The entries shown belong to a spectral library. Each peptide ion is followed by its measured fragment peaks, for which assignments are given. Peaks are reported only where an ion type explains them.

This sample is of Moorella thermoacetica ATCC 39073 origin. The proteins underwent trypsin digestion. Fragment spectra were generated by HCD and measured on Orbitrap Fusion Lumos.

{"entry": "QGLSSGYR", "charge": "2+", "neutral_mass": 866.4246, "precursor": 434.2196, "masses": [136.076,158.092,168.077,175.119,282.145,321.156,338.182,395.205,425.213,482.237,569.268,682.351,739.375], "heights": [31,17,31,44,10,15,92,33,79,53,100,35,33], "label": ["immonium Y","a2+","b2-H2O+","y1+","b3-NH3+","y2-NH3+","y2+","y3+","p-H2O++","y4+","y5+","y6+","y7+"]}
Est. probability: 99%